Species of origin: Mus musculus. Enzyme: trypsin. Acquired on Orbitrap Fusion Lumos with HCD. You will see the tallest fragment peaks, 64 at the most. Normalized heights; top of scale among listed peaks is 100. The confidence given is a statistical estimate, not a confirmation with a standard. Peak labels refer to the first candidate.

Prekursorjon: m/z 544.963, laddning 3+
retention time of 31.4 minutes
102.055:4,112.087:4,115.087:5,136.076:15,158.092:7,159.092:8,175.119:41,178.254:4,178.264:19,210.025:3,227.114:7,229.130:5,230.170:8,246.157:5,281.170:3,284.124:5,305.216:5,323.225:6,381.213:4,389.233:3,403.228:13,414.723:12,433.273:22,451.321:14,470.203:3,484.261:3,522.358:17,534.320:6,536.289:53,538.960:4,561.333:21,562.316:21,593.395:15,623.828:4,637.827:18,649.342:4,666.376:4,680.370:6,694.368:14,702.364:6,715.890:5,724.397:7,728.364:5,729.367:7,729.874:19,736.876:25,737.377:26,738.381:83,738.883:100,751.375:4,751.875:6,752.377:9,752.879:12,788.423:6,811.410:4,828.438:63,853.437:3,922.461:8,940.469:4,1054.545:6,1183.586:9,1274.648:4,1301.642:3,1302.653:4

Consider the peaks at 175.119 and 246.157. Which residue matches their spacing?
Taking the difference yields 71.038, in agreement with alanine (A), residue mass 71.037.

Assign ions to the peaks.
828.438 y7; 536.289 y9²⁺; 175.119 y1; 433.273 b1; 562.316 b2; 637.827 b8²⁺; 694.368 b9²⁺; 403.228 b4²⁺; 414.723 y7²⁺; 1183.586 y10-NH3; 159.092 imm. W; 158.092 y1-NH3; 534.320 a2; 788.423 b4-NH3; 1054.545 y9-NH3; 305.216 intact tag; 246.157 y2; 284.124 internal-PGE; 229.130 y2-NH3; 112.087 imm. R-NH3; 649.342 b3; 1274.648 b8; 102.055 imm. E; 538.960 precursor-H2O³⁺; 811.410 y7-NH3; 470.203 internal-PGEW; 484.261 y8-NH3²⁺

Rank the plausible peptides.
- [TMTpro]-QESRPGEWLAR | almost certain
Probably co-isolated: [TMTpro]-QQYESVAAK[TMTpro], 3+, precursor 544.65. Ions: 451.321 y1; 522.358 y2; 561.333 b2; 593.395 y3; 724.397 b3; 853.437 b4; 940.469 b5